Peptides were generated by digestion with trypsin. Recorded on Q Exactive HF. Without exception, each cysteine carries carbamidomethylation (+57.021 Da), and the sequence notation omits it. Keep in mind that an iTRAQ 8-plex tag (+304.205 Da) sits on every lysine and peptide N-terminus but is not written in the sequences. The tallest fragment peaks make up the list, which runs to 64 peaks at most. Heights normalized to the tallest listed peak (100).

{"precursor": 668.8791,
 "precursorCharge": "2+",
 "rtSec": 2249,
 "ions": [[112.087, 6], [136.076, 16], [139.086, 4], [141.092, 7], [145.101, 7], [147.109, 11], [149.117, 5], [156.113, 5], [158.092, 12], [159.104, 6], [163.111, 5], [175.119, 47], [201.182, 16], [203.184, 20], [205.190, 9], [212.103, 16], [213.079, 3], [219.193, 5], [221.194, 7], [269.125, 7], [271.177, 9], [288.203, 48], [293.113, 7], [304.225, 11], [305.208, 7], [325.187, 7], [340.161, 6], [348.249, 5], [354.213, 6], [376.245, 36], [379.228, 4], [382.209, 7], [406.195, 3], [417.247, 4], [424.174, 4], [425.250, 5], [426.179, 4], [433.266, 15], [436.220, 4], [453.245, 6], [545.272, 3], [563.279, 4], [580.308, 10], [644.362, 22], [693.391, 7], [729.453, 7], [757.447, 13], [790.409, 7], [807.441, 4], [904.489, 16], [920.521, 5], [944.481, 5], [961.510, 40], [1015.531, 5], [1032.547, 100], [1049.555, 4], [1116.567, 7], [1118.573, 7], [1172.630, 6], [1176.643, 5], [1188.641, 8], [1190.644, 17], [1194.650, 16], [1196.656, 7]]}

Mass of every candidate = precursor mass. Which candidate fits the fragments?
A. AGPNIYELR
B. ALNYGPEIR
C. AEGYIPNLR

(A)

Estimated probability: 0.99
Labelled peaks:
112.087 → immonium R-NH3
136.076 → immonium Y
158.092 → y1-NH3
175.119 → y1
212.103 → internal PN
269.125 → internal GPN
271.177 → y2-NH3
288.203 → y2
293.113 → internal YE
325.187 → internal PNI
348.249 → a1
376.245 → b1
382.209 → internal GPNI
406.195 → internal IYE
417.247 → y3
433.266 → b2
563.279 → y4-NH3
580.308 → y4
644.362 → b4
693.391 → y5
729.453 → a5
757.447 → b5
790.409 → y6-NH3
807.441 → y6
904.489 → y7
920.521 → b6
944.481 → y8-NH3
961.510 → y8
1032.547 → b7-NH3
1049.555 → b7